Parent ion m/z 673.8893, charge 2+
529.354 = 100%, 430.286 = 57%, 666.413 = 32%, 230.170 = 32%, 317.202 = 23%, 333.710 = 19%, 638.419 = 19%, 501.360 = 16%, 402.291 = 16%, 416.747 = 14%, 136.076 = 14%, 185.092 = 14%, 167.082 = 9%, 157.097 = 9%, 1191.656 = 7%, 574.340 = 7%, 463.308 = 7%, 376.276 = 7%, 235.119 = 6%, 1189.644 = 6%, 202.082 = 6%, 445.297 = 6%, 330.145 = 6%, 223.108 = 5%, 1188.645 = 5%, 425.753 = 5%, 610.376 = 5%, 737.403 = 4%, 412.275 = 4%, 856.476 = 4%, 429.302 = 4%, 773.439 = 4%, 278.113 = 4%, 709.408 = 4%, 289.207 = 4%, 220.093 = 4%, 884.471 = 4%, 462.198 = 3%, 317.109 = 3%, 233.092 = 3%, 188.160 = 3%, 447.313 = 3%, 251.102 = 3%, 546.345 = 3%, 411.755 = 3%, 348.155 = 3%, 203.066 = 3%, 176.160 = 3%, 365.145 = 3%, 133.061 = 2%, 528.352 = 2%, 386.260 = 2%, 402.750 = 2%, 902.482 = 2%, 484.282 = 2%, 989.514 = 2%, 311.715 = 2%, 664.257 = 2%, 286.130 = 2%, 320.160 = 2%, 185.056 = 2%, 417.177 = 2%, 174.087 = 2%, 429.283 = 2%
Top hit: SK[TMT6plex]EYFSK[TMT6plex]
How sure: 0.70
Lower-ranked matches: none of these [0.30]
Measured neutral mass: 1345.764 Da
Identified fragments:
| m/z | ion |
|---|---|
| 230.170 | intact tag |
| 136.076 | immonium Y |
| 574.340 | b3 |
| 463.308 | y2 |
| 376.276 | y1 |
| 445.297 | b2 |
| 610.376 | y3 |
| 737.403 | b4 |
| 856.476 | a5 |
| 773.439 | y4 |
| 709.408 | a4 |
| 884.471 | b5 |
| 546.345 | a3 |
| 902.482 | y5 |

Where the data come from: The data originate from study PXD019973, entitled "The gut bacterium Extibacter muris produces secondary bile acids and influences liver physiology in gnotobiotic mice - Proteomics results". Sample organism: Mus musculus. The protease here was trypsin. Instrument = Q Exactive HF.